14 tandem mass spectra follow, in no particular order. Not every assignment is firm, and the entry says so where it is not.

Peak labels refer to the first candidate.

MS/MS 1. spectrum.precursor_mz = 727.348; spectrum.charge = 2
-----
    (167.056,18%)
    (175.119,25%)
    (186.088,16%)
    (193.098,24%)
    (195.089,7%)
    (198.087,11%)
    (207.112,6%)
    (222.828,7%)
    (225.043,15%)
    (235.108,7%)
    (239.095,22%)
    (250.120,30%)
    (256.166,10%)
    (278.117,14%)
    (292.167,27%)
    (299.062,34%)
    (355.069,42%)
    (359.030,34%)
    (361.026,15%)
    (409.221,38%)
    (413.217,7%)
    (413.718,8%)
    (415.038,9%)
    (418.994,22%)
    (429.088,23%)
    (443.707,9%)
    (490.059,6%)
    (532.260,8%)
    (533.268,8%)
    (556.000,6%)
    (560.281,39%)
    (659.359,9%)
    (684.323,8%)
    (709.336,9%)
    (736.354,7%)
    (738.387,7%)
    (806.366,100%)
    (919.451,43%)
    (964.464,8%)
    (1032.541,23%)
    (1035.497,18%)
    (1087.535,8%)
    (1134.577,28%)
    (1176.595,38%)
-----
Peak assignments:
mz,ion
175.119,y1
533.268,y4
806.366,y7
919.451,y8
1032.541,y9
560.281,y10^2
1176.595,y11
278.117,b2
250.120,a2
Assignment: NYGSLIGESTAE(cam)R
Certainty: moderate
Other possibilities: NYGSLIGE(cam)STAER, very weak

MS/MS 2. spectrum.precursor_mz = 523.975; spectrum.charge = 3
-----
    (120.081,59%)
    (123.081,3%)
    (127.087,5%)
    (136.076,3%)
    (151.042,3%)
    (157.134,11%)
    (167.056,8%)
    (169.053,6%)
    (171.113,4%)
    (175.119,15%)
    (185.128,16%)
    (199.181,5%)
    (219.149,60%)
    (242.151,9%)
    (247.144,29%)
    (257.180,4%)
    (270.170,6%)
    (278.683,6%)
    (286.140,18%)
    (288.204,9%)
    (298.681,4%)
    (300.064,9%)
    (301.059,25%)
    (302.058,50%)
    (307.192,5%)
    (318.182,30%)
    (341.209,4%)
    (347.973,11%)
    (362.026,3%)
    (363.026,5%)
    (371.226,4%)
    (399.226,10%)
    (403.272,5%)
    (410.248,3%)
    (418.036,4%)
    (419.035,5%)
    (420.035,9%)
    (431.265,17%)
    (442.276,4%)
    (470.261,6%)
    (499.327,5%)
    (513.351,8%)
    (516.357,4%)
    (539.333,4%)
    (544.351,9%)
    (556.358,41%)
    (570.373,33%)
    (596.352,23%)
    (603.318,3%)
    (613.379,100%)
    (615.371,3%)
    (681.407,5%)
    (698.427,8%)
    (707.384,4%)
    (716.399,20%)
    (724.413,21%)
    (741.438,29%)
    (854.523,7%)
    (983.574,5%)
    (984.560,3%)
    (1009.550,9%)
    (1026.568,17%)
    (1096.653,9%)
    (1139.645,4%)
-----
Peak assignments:
mz,ion
175.119,y1
288.204,y2
556.358,y4
278.683,y4^2
613.379,y5
307.192,y5^2
741.438,y6
371.226,y6^2
854.523,y7
1026.568,y9
1139.645,y10
247.144,b2
318.182,b3
431.265,b4
544.351,b5
716.399,b7
442.276,y3-17
539.333,y4-17
270.170,y4-17^2
596.352,y5-17
298.681,y5-17^2
724.413,y6-17
1009.550,y9-17
219.149,a2
403.272,a4
516.357,a5
157.134,internal-AL-28
171.113,internal-VA
185.128,internal-AL
242.151,internal-LQ
286.140,internal-LGD
399.226,internal-LLGD
120.081,imm F
Assignment: FVALLGDLQGPK(carb)IR
Certainty: strong
Mods: carbamylation on K12
From protein: Pyruvate kinase (pyk, A0A069PYA5)

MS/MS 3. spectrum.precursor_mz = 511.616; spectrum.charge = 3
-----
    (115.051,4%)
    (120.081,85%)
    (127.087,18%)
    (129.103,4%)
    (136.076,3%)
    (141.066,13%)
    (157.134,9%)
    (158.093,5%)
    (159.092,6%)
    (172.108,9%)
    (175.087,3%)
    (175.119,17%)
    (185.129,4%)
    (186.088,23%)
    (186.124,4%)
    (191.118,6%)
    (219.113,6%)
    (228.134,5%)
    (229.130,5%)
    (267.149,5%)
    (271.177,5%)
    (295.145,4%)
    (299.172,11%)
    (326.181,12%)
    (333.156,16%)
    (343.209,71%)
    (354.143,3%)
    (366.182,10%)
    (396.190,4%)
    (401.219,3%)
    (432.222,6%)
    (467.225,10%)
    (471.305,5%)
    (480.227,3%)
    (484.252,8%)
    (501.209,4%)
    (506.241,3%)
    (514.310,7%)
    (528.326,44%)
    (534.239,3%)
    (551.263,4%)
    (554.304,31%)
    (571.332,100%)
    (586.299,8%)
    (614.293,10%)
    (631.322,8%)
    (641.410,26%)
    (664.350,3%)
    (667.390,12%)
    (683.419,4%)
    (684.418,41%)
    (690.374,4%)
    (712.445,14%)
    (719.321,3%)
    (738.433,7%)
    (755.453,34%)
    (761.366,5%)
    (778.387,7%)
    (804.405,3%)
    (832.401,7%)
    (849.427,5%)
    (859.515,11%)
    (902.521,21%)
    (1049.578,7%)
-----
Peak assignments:
mz,ion
175.119,y1
343.209,y3
172.108,y3^2
514.310,y4
571.332,y5
684.418,y6
755.453,y7
902.521,y8
115.051,b2
186.088,b3
299.172,b4
484.252,b6
631.322,b7
778.387,b8
849.427,b9
229.130,y2-17
326.181,y3-17
554.304,y5-17
667.390,y6-17
738.433,y7-17
396.190,b5-17
467.225,b6-17
614.293,b7-17
761.366,b8-17
832.401,b9-17
158.093,a3
271.177,a4
157.134,internal-AL-28
185.129,internal-AL
191.118,internal-AF-28
219.113,internal-AF
228.134,internal-LN
267.149,internal-FF-28
295.145,internal-FF
333.156,internal-NAF
366.182,internal-AFF
480.227,internal-NAFF
120.081,imm F
Assignment: GGALNAFFALGK(carb)PAR
Certainty: strong
Mods: carbamylation on K12

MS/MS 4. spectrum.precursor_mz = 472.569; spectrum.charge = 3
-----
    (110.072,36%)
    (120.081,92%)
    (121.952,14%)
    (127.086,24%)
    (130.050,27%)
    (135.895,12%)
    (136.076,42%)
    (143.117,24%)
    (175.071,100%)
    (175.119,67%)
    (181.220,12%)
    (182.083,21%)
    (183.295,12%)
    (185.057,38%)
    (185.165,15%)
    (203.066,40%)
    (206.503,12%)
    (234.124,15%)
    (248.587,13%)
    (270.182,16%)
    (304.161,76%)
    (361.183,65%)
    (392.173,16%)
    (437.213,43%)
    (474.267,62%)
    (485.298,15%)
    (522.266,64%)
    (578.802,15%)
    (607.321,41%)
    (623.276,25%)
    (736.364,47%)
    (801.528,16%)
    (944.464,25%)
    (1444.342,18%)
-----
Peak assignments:
mz,ion
175.119,y1
304.161,y2
623.276,y4
736.364,y5
437.213,y6^2
944.464,y7
522.266,y8^2
578.802,y9^2
607.321,y10^2
203.066,b2
185.057,b2-18
175.071,a2
270.182,internal-GIV
110.072,imm H
120.081,imm F
Assignment: DSGIVAHLFD(cam)ER
Certainty: very weak
Other possibilities: DSGIVAHLFDE(cam)R, very weak

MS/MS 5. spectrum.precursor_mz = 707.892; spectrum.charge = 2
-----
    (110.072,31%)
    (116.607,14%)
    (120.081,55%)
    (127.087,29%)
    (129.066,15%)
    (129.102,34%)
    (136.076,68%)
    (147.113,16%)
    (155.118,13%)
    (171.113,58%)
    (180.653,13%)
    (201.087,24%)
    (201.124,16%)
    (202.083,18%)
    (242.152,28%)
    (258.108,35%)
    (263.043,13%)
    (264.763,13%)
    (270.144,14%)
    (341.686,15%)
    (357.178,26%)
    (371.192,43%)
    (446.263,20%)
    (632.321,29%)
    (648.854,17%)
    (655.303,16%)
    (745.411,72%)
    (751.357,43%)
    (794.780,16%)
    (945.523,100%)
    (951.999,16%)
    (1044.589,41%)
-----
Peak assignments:
mz,ion
147.113,y1
446.263,y4
632.321,y5
745.411,y6
945.523,y8
1044.589,y9
171.113,b2
242.152,b3
371.192,b4
129.102,y1-18
129.066,internal-GA
201.087,internal-AE
201.124,internal-VT
258.108,internal-E(cam)A
357.178,internal-GAEV
Assignment: LGAEVTVLE(cam)ALDK
Certainty: moderate

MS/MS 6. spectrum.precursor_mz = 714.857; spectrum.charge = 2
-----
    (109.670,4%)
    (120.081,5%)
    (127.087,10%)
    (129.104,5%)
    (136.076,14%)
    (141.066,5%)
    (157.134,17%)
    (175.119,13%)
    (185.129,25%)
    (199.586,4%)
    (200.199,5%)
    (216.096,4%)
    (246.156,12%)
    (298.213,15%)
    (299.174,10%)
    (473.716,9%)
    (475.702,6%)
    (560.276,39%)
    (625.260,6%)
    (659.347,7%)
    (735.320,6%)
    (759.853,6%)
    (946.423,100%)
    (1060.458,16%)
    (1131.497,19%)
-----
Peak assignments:
mz,ion
175.119,y1
735.320,y6
946.423,y8
473.716,y8^2
1060.458,y9
1131.497,y10
185.129,b2
298.213,b3
157.134,a2
299.174,internal-IAN
Assignment: AIIANPNSSAEE(cam)R
Certainty: very weak
Other possibilities: AIIANPNSSAE(cam)ER, very weak

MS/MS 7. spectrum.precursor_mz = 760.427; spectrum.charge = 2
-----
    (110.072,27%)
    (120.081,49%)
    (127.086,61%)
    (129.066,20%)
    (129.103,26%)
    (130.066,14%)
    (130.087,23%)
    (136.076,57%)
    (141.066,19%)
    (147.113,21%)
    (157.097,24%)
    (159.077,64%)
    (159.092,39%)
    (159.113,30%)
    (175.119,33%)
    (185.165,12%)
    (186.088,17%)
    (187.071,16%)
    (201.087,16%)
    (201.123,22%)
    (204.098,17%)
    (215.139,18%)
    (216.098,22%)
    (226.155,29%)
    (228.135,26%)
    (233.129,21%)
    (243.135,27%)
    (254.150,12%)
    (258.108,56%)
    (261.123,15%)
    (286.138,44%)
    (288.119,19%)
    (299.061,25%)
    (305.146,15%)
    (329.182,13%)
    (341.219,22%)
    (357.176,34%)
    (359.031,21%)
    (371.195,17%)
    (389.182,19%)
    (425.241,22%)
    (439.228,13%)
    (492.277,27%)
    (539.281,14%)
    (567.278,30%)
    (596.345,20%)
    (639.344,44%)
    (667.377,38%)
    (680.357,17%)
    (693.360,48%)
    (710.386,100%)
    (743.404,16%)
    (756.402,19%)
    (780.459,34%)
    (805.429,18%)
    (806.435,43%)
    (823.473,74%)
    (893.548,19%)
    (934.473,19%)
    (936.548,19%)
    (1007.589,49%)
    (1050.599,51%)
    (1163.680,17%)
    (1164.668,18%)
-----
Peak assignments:
mz,ion
147.113,y1
492.277,y4
639.344,y5
710.386,y6
823.473,y7
936.548,y8
1050.599,y9
1163.680,y10
157.097,b2
286.138,b3
357.176,b4
130.087,y1-17
693.360,y6-17
806.435,y7-17
567.278,b6-17
680.357,b7-17
129.103,a2
329.182,a4
258.108,internal-GEA
341.219,internal-LNL
371.195,internal-GEAL
120.081,imm F
Assignment: VGEALNLLAFSSK(carb)K
Certainty: strong
Mods: carbamylation on K13
From protein: Large ribosomal subunit protein uL22 (rplV, Q9HWE0)

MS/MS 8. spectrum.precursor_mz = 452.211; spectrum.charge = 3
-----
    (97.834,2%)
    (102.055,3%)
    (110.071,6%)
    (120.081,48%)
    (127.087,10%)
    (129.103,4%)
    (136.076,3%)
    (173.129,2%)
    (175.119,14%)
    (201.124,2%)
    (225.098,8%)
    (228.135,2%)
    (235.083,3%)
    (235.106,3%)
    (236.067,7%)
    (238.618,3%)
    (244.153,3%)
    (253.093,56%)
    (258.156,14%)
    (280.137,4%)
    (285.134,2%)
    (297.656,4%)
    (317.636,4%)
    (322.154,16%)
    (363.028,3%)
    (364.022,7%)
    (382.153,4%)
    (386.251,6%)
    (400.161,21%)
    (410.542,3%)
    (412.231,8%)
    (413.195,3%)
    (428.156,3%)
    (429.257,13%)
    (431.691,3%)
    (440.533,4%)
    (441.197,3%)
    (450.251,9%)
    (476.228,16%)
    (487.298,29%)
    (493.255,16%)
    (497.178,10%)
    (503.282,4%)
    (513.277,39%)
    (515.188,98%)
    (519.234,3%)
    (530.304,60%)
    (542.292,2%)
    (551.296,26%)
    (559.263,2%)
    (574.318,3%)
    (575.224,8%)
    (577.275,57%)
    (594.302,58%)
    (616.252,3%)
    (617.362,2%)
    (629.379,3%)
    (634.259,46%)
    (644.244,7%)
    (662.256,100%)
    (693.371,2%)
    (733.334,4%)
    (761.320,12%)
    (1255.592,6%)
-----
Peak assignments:
mz,ion
175.119,y1
322.154,y2
493.255,y3
594.302,y4
297.656,y4^2
693.371,y5
253.093,b2
400.161,b3
515.188,b4
662.256,b5
761.320,b6
431.691,b7^2
258.156,y2-64
429.257,y3-64
476.228,y3-17
238.618,y3-17^2
530.304,y4-64
577.275,y4-17
235.083,b2-18
382.153,b3-18
497.178,b4-18
644.244,b5-18
225.098,a2
634.259,a5
733.334,a6
173.129,internal-VT-28
201.124,internal-VT
285.134,internal-HF
110.071,imm H
120.081,imm F
Assignment: DHFDFVTK(carb)M(ox)R
Certainty: strong
Mods: carbamylation on K8 and oxidation on M9
From protein: Arginine deiminase (arcA, P13981)

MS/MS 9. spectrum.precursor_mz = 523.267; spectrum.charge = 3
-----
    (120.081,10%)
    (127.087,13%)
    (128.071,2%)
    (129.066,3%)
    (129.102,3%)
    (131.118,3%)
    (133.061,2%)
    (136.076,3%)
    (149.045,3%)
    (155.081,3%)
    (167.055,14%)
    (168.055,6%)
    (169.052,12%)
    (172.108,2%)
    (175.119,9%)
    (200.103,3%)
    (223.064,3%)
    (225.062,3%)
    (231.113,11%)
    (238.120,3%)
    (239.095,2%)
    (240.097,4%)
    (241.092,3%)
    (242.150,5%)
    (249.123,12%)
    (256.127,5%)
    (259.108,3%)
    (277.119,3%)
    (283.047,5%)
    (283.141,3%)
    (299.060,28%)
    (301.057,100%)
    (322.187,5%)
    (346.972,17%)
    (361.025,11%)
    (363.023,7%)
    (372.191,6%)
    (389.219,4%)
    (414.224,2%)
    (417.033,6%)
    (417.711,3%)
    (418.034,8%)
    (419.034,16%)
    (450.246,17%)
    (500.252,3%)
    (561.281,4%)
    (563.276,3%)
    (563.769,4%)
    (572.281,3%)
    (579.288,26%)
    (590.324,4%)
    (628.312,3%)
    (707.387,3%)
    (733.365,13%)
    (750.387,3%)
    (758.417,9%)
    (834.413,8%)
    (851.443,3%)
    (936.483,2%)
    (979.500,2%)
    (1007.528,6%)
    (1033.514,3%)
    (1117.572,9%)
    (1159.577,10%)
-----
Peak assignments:
mz,ion
175.119,y1
322.187,y2
450.246,y3
579.288,y4
750.387,y5
851.443,y6
979.500,y8
277.119,b2
561.281,y4-18
733.365,y5-17
834.413,y6-17
417.711,y6-17^2
1033.514,y9-17
259.108,b2-18
372.191,b3-18
500.252,b4-18
628.312,b6-18
249.123,a2
200.103,internal-AGA
389.219,internal-FLQ
120.081,imm F
Assignment: EFLQAGATK(carb)EQFR
Certainty: strong
Mods: carbamylation on K9
From protein: DNA-directed RNA polymerase subunit beta (rpoB, Q51561)

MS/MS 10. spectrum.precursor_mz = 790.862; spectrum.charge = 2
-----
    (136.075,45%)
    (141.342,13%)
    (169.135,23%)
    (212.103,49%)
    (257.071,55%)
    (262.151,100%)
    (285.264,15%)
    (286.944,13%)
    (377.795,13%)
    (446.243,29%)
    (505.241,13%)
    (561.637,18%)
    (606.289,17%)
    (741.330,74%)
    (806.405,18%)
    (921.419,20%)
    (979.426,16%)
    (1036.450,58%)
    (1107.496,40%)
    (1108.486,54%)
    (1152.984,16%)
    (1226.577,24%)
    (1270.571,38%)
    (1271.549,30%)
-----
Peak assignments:
mz,ion
262.151,y2
505.241,y4
606.289,y5
806.405,y7
921.419,y8
1036.450,y9
1107.496,y10
1270.571,y11
741.330,y13^2
169.135,a2
212.103,internal-PN
136.075,imm Y
Assignment: VPNYADDSLTQN(deam)SR
Certainty: strong
Mods: deamidation on N12
From protein: Phosphoenolpyruvate carboxykinase (ATP) (pckA, Q9HTZ7)

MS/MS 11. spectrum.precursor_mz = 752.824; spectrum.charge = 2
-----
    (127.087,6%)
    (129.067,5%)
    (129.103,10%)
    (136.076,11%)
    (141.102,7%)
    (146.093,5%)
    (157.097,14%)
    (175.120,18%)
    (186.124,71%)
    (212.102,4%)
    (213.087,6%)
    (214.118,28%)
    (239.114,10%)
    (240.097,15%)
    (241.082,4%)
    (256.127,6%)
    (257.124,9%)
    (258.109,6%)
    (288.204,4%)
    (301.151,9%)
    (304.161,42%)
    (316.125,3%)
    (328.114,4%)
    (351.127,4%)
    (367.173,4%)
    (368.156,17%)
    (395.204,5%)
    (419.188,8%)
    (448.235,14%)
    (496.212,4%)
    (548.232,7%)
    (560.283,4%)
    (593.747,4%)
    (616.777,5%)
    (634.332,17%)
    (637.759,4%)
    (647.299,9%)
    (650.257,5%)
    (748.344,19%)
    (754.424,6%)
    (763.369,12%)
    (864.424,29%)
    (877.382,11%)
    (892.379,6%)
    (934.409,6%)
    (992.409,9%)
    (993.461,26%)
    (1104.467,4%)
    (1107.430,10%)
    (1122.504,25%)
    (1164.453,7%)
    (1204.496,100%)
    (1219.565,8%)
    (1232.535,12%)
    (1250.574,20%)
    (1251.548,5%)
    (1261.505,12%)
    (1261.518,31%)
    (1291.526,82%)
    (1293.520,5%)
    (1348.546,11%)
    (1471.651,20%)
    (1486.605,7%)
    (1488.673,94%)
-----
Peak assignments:
mz,ion
175.120,y1
304.161,y2
419.188,y3
548.232,y4
647.299,y5
748.344,y6
877.382,y7
992.409,y8
1204.496,y10
1291.526,y11
214.118,b2
301.151,b3
593.747,y10-18^2
637.759,y11-17^2
186.124,a2
213.087,internal-PD
328.114,internal-PDD
Assignment: (cam)-GVSPDDETVEDER
Certainty: moderate

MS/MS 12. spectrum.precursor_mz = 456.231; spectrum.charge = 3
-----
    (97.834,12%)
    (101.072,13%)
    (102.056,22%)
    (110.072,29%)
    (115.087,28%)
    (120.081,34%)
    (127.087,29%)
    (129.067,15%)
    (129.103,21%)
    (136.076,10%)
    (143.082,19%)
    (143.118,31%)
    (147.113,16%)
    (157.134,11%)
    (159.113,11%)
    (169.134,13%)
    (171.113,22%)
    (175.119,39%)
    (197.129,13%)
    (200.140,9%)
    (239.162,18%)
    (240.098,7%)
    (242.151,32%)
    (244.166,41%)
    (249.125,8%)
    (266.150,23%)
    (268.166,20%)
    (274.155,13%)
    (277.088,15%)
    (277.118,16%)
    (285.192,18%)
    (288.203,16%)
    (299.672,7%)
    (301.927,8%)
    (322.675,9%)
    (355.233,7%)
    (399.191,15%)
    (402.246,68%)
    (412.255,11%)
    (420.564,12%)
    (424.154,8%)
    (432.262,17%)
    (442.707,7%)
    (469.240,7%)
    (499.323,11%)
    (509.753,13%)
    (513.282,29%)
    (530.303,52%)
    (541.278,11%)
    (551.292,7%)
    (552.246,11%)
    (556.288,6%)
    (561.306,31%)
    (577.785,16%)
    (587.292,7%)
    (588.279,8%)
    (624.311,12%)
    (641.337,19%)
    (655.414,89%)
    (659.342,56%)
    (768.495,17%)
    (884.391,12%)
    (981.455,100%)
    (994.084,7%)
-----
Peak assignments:
mz,ion
175.119,y1
288.203,y2
402.246,y3
530.303,y4
659.342,y5
285.192,b2
432.262,b3
561.306,b4
513.282,y4-17
641.337,y5-18
268.166,b2-17
588.279,b9-17^2
424.154,internal-FEM(ox)
101.072,imm Q
102.056,imm E
120.081,imm F
Assignment: IK(carb)FEM(ox)EQNLR
Certainty: moderate
Other possibilities: (carb)-IKFEM(ox)EQNLR, very weak
From protein: Keratin, type I cytoskeletal 9 (KRT9, P35527)

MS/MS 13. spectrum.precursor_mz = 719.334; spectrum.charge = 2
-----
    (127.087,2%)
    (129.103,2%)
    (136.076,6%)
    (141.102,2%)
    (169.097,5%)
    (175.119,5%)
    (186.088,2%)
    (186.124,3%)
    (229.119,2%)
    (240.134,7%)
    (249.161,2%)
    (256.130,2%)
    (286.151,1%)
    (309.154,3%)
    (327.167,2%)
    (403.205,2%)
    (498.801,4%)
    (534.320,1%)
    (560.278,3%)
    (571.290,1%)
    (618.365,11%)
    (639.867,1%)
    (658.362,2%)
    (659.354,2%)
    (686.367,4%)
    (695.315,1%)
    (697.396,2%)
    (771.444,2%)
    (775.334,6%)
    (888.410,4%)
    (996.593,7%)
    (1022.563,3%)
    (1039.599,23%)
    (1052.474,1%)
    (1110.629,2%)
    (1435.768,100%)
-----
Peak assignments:
mz,ion
175.119,y1
403.205,y3
775.334,y6
888.410,y7
229.119,b2
136.076,imm Y
Assignment: LDASYIAED(cam)NNR
Certainty: very weak
Other possibilities: LDASYIAE(cam)DNNR, very weak

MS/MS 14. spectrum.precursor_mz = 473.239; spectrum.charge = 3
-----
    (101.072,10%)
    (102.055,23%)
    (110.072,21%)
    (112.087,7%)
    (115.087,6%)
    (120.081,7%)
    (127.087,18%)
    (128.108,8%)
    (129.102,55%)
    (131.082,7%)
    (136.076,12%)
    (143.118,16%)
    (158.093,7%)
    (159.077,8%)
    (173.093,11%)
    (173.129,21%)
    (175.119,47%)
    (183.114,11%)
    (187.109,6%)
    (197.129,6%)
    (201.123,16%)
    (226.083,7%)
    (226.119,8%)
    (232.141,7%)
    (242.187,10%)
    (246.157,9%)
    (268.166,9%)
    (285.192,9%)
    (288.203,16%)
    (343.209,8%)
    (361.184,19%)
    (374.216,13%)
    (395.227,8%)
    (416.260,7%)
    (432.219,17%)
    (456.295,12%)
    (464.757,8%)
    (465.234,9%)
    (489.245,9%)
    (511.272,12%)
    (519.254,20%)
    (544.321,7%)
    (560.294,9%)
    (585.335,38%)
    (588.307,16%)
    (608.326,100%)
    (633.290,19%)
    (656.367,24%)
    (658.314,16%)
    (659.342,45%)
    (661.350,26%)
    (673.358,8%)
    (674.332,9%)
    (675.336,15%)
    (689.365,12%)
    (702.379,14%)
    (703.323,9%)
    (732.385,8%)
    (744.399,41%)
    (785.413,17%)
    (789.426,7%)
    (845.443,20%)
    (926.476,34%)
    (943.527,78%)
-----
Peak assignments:
mz,ion
175.119,y1
361.184,y2
432.219,y3
519.254,y4
633.290,y5
343.209,b3
456.295,b4
585.335,b5
656.367,b6
785.413,b7
158.093,y1-17
102.055,imm E
112.087,imm R-17
Assignment: RSVLEAENSAE(cam)R
Certainty: moderate

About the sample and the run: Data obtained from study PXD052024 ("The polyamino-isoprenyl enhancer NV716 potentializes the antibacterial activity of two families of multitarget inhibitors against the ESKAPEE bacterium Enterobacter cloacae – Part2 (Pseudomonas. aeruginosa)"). The sample was obtained from Pseudomonas aeruginosa BWHPSA046. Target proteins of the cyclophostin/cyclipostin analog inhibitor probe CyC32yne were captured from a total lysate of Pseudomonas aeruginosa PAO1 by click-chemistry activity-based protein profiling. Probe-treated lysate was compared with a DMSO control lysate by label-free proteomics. Digestion of the proteins employed trypsin. Data acquired on Q Exactive Plus. Peaks come from MaxQuant's processed lists, in which most multiply charged fragments are given as 1+.